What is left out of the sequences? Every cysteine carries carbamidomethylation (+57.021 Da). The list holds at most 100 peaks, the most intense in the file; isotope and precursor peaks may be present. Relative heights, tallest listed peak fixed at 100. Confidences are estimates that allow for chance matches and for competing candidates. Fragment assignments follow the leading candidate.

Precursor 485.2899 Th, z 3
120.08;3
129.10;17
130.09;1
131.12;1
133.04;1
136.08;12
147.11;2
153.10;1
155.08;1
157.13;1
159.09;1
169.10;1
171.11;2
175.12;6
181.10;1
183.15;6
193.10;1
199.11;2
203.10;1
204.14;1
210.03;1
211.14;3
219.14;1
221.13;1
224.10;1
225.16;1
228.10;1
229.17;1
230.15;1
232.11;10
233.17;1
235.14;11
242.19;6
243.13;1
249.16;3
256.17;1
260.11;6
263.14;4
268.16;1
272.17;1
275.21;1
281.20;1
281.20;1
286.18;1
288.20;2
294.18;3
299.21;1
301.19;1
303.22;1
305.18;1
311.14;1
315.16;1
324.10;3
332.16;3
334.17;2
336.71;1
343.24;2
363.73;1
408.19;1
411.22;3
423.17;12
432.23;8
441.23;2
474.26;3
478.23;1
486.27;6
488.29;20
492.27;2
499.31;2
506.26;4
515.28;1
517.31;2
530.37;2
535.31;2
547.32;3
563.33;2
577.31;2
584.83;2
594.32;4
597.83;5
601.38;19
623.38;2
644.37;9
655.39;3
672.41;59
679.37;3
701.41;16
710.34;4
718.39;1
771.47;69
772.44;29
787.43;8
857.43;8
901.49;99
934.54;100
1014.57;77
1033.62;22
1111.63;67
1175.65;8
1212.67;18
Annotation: y1 (147.11), y4 (432.23), y6 (701.41), y7 (772.44), y8 (901.49), y9 (1014.57), y10 (1111.63), y11 (1212.67), b2 (242.19), b3 (343.24), y1-H2O (129.10), y1-NH3 (130.09), y11-H2O 2+ (597.83), b2-NH3 (225.16), int. PG (155.08), int. TP-CO (171.11), int. TP-H2O (181.10), int. PL-CO (183.15), int. TP (199.11), int. PL (211.14), int. KT (230.15), int. LE (243.13), int. PLEA (411.22), int. TPLE (441.23)
Top candidate: LKTPLEALRPGMK
Probability correct: 99%
Next best: none found
Mods: none | Elemental formula: C65H116N18O17S | Calculated mass: 1452.8487 Da | Error: -0.5 ppm | Matched intensity: 44% | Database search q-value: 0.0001 | Protein match: Ribosomal protein S1 homologue (S1, Q70DX8) | Order taken from the database: L1-K2, L8-R9, P10-M12

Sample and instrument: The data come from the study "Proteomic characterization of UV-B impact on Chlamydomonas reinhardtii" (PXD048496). Origin (species): Chlamydomonas reinhardtii. Recorded for this sample: material: cells, membrane-enriched pellet; treatment: UV-B; time: 16 h; medium: High Salt Medium. Proteins were cut into peptides with trypsin. Measured on Q Exactive HF.